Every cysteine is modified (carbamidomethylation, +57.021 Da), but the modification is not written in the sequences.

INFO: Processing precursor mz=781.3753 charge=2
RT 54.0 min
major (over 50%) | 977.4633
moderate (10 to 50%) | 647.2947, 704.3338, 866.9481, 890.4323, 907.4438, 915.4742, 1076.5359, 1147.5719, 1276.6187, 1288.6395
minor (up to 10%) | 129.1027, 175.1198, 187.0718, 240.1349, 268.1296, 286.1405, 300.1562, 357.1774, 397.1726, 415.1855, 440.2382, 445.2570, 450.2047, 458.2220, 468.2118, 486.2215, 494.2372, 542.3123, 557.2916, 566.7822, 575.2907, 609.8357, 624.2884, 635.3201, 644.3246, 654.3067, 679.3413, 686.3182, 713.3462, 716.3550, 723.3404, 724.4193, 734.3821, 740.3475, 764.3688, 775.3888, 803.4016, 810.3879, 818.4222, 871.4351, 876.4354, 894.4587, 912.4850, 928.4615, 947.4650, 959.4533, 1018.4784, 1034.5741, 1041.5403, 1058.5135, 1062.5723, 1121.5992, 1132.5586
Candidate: EGVEAVSSVENTANR
Chance of being right: 0.99
Alternative assignments: nothing close
Molecular formula: C62H104N20O27; Monoisotopic mass: 1560.7380 Da; Mass error: -1.2 ppm; Explained intensity: 60%; Protein's organism: Toxoplasma gondii; Neutral mass: 1560.736 Da
Fragment assignments:
y1 175.1198
b2 187.0718
b3-18 268.1296
b3 286.1405
int. VEA 300.1562
int. GVEA 357.1774
b4-18 397.1726
b4 415.1855
a5 458.2220
b5-18 468.2118
b5 486.2215
y5 575.2907
b7-18 654.3067
y13-18^2+ 679.3413
y6-18 686.3182
y6 704.3338
y7 803.4016
y8 890.4323
y9-18 959.4533
y9 977.4633
y10 1076.5359
y11 1147.5719
y12 1276.6187

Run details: The study's record names Homo sapiens and Toxoplasma gondii RH. Sample conditions: strain: RH AP2XII-1 mAID / AP2XI-2 mAID; material: infected human foreskin fibroblast cells; genotype: AP2XII-1 and AP2XI-2 conditional double knockdown (auxin-inducible degron); treatment: indole-3-acetic acid (AP2 depletion); time: 48 h; medium: DMEM with 10% fetal bovine serum. Digestion enzyme: trypsin. Instrument used: Q Exactive HF.